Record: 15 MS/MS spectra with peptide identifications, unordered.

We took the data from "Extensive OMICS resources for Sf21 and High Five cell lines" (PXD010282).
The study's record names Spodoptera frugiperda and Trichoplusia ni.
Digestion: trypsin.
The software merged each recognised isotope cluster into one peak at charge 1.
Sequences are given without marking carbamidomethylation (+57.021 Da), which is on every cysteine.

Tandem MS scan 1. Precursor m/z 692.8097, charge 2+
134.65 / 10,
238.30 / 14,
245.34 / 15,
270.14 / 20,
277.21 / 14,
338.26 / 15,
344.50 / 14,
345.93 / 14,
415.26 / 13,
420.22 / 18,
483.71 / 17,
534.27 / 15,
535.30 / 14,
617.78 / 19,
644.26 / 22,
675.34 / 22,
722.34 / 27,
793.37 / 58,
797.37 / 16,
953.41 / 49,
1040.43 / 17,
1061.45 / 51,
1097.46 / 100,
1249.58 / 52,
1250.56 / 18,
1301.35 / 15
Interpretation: SSLGSCASTGGASSR (probable)
Explained intensity: 44%
Annotation:
270.14: b3-18
420.22: y4
722.34: y8
793.37: y9
953.41: y10
1040.43: y11
1097.46: y12

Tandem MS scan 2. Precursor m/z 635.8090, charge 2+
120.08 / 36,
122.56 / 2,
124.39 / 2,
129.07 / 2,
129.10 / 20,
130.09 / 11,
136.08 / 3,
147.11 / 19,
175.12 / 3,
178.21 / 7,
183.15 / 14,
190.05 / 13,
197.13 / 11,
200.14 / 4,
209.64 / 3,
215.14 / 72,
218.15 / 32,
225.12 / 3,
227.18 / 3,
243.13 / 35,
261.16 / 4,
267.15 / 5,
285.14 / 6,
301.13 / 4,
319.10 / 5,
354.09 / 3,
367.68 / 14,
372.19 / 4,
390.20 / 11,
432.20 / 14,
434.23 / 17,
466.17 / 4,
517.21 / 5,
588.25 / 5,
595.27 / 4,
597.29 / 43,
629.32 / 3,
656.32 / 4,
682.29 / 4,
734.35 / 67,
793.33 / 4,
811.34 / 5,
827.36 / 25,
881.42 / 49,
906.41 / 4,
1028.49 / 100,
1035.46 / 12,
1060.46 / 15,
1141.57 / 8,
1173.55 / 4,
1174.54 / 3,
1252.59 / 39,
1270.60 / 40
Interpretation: EIFFHYSEAK (confident)
Explained intensity: 72%
Annotation:
120.08: immonium F
129.10: y1-18
130.09: y1-17
136.08: immonium Y
147.11: y1
200.14: y2-18
215.14: a2
218.15: y2
225.12: b2-18
243.13: b2
261.16: internal IF
285.14: internal FH
301.13: internal HY
367.68: y6^2
372.19: b3-18
390.20: b3
432.20: y7-18^2
434.23: y4
597.29: y5
656.32: b5-18
734.35: y6
881.42: y7
906.41: b7-18
1028.49: y8
1035.46: b8-18
1141.57: y9

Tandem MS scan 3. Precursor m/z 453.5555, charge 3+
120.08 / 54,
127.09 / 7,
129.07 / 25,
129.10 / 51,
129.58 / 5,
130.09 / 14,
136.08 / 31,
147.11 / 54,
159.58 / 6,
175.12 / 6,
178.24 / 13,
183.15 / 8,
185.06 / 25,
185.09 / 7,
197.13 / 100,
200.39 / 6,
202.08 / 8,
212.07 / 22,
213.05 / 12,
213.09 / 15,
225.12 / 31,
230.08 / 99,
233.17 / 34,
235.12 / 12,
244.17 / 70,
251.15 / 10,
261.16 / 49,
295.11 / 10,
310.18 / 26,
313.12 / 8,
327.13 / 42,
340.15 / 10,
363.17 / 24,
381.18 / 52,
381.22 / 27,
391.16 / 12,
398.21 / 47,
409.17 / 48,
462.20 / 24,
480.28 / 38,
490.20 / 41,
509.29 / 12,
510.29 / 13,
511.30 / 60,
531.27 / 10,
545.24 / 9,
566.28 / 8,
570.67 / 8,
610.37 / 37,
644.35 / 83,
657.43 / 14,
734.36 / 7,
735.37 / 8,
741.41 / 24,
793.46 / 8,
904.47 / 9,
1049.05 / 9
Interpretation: GAPDNYMVLHNK (confident)
Explained intensity: 32%
Annotation:
129.07: b2
129.10: y1-18
130.09: y1-17
136.08: immonium Y
147.11: y1
261.16: y2
327.13: internal PDN
398.21: y3
490.20: internal PDNY
511.30: y4
610.37: y5
741.41: y6
904.47: y7

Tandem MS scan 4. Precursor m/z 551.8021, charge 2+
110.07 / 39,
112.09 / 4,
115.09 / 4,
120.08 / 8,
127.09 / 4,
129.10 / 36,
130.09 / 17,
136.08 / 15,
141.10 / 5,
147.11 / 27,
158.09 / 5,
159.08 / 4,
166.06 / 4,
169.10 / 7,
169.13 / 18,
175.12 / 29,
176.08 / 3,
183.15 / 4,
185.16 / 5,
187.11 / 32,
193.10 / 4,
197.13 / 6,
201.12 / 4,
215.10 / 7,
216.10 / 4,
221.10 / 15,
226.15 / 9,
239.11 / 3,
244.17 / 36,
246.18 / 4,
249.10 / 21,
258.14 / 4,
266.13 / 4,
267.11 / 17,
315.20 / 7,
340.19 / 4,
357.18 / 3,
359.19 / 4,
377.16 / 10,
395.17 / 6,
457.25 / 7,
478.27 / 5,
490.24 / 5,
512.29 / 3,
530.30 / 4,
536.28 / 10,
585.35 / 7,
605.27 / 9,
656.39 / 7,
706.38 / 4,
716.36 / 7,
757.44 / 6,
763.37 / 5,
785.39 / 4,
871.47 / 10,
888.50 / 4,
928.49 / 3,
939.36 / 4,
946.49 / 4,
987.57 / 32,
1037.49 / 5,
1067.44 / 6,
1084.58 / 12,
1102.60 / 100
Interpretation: DVNTAARLSR (probable)
Explained intensity: 35%
Annotation:
112.09: immonium R-17
158.09: y1-17
175.12: y1
187.11: a2
215.10: b2
585.35: y5-17
656.39: y6-17
757.44: y7-17
871.47: y8-17
888.50: y8
928.49: b9
987.57: y9
1102.60: prec

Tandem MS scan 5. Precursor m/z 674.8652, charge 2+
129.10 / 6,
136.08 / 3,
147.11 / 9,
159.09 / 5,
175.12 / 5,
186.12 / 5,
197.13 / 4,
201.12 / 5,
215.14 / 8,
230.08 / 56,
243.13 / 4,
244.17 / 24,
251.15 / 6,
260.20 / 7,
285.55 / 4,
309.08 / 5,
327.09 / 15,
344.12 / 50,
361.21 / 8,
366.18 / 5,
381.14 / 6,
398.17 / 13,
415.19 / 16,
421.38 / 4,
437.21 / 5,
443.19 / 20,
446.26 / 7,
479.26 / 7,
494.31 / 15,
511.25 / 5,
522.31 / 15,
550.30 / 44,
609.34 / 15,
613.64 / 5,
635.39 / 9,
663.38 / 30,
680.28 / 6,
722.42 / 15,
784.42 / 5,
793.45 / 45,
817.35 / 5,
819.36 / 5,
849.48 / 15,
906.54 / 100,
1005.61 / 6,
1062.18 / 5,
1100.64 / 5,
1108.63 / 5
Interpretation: DNNVLAIDHLPK (confident)
Explained intensity: 62%
Annotation:
129.10: y1-18
147.11: y1
230.08: b2
244.17: y2
251.15: internal HL
327.09: b3-17
344.12: b3
366.18: internal IDH
415.19: a4
437.21: internal AIDH
443.19: b4
479.26: internal IDHL
494.31: y4
609.34: y5
722.42: y6
793.45: y7
906.54: y8
1005.61: y9

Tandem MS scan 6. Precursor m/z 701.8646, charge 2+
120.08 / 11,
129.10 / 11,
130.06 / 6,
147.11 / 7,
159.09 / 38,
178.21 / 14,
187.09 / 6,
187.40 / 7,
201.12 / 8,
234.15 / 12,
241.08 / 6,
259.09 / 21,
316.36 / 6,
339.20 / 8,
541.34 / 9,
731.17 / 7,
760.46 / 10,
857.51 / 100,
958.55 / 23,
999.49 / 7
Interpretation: EEWTPLQTALSK (confident)
Explained intensity: 77%
Annotation:
129.10: y1-18
147.11: y1
159.09: immonium W
201.12: internal LS
234.15: y2
241.08: b2-18
259.09: b2
339.20: internal PLQ
760.46: y7
857.51: y8
958.55: y9

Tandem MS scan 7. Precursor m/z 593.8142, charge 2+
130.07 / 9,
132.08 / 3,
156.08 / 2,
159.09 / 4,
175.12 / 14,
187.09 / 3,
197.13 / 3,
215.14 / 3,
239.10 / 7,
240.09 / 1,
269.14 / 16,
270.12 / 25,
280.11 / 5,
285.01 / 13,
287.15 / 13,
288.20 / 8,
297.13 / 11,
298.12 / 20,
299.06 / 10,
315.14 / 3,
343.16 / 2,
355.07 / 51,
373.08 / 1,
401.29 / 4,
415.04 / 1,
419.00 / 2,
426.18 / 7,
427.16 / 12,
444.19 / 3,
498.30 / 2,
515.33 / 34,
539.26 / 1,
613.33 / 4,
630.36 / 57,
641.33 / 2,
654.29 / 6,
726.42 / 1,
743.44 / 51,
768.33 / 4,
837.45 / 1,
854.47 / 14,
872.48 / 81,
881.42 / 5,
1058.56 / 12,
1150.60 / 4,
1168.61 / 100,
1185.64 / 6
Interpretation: QWEIDNLLR (confident)
Explained intensity: 58%
Annotation:
159.09: immonium W
175.12: y1
287.15: a2
288.20: y2
297.13: b2-18
298.12: b2-17
315.14: b2
343.16: internal IDN
401.29: y3
426.18: b3-18
427.16: b3-17
444.19: b3
498.30: y4-17
515.33: y4
539.26: b4-18
613.33: y5-17
630.36: y5
654.29: b5-18
726.42: y6-17
743.44: y6
768.33: b6-18
854.47: y7-18
872.48: y7
881.42: b7-18
1058.56: y8

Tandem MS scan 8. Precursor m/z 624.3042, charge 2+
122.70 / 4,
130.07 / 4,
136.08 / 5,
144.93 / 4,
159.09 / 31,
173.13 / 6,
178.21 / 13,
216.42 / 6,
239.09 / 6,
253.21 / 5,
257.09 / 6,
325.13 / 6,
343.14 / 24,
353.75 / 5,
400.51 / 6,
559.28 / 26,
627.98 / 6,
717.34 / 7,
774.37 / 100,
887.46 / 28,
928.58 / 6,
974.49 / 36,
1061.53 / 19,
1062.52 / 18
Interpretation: WSSIGGTPSAER (probable)
Explained intensity: 70%
Annotation:
159.09: immonium W
343.14: b3-18
559.28: y5
774.37: y8
887.46: y9
974.49: y10
1061.53: y11

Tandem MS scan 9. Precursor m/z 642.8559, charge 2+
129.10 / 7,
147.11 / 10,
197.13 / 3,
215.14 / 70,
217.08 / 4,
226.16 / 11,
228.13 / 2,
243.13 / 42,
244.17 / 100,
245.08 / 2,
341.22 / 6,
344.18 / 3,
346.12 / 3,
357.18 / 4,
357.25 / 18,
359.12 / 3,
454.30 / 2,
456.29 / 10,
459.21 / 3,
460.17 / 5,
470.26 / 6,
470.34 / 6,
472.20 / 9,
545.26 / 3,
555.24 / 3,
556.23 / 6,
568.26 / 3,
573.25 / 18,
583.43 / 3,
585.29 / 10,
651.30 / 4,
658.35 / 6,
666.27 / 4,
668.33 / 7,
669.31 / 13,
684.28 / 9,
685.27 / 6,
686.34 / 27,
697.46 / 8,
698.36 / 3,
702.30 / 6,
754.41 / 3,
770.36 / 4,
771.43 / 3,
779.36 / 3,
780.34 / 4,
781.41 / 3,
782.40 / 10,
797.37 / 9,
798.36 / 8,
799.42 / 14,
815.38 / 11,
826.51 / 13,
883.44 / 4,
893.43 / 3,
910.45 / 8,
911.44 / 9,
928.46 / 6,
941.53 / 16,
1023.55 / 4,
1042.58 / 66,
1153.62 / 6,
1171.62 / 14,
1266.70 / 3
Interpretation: LETDENLLIPK (confident)
Explained intensity: 74%
Annotation:
129.10: y1-18
147.11: y1
215.14: a2
217.08: internal TD
226.16: y2-18
228.13: internal NL
243.13: b2
244.17: y2
245.08: internal DE
341.22: internal NLL
344.18: b3
346.12: internal ETD
357.18: internal ENL
357.25: y3
359.12: internal DEN
454.30: internal NLLI
459.21: b4
460.17: internal TDEN
470.26: internal ENLL
470.34: y4
472.20: internal DENL
684.28: b6-18
685.27: b6-17
697.46: y6
702.30: b6
797.37: b7-18
798.36: b7-17
815.38: b7
826.51: y7
910.45: b8-18
911.44: b8-17
928.46: b8
941.53: y8
1042.58: y9
1153.62: y10-18
1171.62: y10

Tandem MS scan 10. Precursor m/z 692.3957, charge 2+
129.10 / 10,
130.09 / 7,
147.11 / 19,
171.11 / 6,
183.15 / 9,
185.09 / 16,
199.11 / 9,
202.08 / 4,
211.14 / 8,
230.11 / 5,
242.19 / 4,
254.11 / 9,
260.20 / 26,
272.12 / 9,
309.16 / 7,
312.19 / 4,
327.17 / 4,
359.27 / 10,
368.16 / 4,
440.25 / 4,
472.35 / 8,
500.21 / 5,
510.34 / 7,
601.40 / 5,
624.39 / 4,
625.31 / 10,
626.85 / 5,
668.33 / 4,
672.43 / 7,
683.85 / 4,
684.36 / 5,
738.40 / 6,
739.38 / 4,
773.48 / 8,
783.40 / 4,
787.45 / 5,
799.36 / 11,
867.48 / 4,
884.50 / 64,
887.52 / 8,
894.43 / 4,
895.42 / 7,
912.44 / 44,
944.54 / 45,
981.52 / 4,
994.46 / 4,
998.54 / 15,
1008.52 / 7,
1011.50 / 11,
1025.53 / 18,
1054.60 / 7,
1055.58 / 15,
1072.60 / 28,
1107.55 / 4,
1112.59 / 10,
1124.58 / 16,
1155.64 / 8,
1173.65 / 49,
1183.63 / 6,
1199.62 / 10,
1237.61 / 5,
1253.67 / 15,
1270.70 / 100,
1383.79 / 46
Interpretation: IPTQGNTAEIVLK (confident)
Explained intensity: 68%
Annotation:
129.10: y1-18
130.09: y1-17
147.11: y1
171.11: internal PT-28
183.15: a2
199.11: internal PT
211.14: b2
230.11: internal TQ
242.19: y2-18
260.20: y2
309.16: internal PTQ-18
312.19: b3
327.17: internal PTQ
359.27: y3
440.25: b4
472.35: y4
601.40: y5
626.85: y12-18^2
672.43: y6
773.48: y7
783.40: b8
887.52: y8
894.43: b9-18
895.42: b9-17
912.44: b9
944.54: y9
1025.53: b10
1054.60: y10-18
1055.58: y10-17
1072.60: y10
1155.64: y11-18
1173.65: y11
1253.67: y12-17
1270.70: y12
1383.79: prec

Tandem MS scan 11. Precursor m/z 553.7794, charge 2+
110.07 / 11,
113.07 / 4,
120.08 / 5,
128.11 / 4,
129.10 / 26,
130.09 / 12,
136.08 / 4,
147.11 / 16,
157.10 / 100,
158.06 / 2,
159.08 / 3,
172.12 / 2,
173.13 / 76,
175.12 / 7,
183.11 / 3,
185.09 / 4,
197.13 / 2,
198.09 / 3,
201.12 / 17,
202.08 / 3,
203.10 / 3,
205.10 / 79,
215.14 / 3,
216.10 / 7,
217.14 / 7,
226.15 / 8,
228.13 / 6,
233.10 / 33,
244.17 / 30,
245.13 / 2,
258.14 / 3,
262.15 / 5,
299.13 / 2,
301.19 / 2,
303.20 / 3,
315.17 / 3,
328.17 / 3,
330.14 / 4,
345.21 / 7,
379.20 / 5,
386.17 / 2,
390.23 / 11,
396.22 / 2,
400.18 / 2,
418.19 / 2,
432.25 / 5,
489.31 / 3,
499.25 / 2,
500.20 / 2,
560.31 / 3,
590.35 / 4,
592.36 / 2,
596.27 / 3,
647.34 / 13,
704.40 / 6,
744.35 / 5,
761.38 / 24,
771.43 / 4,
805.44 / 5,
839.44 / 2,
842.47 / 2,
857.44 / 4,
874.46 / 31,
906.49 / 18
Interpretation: TMLNSQSTPK (confident)
Explained intensity: 45%
Annotation:
129.10: y1-18
130.09: y1-17
147.11: y1
205.10: a2
226.15: y2-18
233.10: b2
244.17: y2
315.17: y6-18^2
328.17: b3-18
330.14: internal NSQ
345.21: y3
432.25: y4
560.31: y5
647.34: y6
744.35: y7-17
761.38: y7
857.44: y8-17
874.46: y8

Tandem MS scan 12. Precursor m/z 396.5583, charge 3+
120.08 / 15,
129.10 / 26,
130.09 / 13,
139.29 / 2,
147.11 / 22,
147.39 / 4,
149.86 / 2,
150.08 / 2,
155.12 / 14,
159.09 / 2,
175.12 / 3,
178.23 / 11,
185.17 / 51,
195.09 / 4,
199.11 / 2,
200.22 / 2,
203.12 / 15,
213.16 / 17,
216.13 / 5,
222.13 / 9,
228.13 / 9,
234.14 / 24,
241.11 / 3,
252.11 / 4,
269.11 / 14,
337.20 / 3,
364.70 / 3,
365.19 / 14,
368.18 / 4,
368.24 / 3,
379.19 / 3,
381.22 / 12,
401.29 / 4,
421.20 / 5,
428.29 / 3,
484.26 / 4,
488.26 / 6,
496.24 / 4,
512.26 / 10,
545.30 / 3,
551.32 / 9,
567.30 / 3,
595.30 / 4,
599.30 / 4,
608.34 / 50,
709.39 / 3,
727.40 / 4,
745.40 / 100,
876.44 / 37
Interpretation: VLVMHGGLFSK (confident)
Explained intensity: 78%
Annotation:
120.08: immonium F
129.10: y1-18
130.09: y1-17
147.11: y1
185.17: a2
195.09: internal HG
213.16: b2
216.13: y2-18
228.13: internal GGL
234.14: y2
241.11: internal MH-28
252.11: internal HGG
269.11: internal MH
365.19: internal HGGL
368.18: internal VMH
381.22: y3
488.26: y9^2
551.32: y5
608.34: y6
727.40: y7-18
745.40: y7
876.44: y8

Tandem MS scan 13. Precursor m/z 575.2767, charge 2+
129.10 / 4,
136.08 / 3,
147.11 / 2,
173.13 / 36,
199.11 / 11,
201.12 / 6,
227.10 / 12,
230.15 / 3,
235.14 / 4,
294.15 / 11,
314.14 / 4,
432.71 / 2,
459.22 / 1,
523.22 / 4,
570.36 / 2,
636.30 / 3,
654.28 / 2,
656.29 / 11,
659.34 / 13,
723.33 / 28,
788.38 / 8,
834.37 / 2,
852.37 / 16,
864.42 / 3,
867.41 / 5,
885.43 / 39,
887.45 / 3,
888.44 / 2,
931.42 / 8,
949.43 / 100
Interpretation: SIPESLNDM[Oxidation]K (confident)
Explained intensity: 93%
Annotation:
129.10: y1-18
147.11: y1
173.13: a2
199.11: internal PE-28
201.12: b2
227.10: internal PE
230.15: y2-64
294.15: y2
314.14: internal PES
459.22: y4-64
523.22: y4
636.30: y5
656.29: internal PESLND
659.34: y6-64
723.33: y6
788.38: y7-64
834.37: y7-18
852.37: y7
885.43: y8-64
931.42: y8-18
949.43: y8

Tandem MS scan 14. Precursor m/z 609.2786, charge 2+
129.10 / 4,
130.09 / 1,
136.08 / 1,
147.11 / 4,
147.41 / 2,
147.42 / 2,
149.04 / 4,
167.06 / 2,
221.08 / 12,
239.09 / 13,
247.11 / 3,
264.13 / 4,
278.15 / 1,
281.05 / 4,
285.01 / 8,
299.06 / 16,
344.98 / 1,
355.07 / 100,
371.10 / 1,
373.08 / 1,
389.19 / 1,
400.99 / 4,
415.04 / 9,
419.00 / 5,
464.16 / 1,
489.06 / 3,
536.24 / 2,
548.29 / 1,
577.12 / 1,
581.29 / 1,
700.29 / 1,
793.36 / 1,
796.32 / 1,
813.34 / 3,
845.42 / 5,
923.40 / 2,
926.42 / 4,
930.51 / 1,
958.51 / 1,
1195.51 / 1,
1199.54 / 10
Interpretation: QYINYEEMK (probable)
Explained intensity: 11%
Annotation:
129.10: y1-18
130.09: y1-17
136.08: immonium Y
147.11: y1
264.13: a2
278.15: y2
389.19: y3-18
536.24: y4
793.36: b6-18
796.32: y6-17
813.34: y6
926.42: y7

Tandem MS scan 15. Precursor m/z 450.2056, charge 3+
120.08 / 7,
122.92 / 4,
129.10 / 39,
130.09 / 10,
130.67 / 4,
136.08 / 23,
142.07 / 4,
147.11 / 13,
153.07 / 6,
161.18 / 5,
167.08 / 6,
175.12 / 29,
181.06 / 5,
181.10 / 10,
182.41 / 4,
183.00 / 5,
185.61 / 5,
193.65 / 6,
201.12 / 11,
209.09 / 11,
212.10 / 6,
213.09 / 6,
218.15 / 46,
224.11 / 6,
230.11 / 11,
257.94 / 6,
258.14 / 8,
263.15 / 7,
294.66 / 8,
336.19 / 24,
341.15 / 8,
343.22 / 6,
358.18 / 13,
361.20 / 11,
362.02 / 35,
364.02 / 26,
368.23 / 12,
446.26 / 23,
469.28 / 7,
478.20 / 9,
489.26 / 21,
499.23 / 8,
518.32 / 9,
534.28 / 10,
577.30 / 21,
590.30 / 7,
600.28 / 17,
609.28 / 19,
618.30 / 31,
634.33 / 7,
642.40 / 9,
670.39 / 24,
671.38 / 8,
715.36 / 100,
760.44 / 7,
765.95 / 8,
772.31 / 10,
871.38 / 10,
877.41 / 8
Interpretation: MPNEHYMVEAK (confident)
Explained intensity: 31%
Annotation:
129.10: y1-18
130.09: y1-17
136.08: immonium Y
147.11: y1
201.12: y2-17
218.15: y2
341.15: internal PNE
446.26: y4
478.20: internal PNEH
577.30: y5
600.28: y10-18^2
609.28: y10^2
772.31: b6
877.41: y7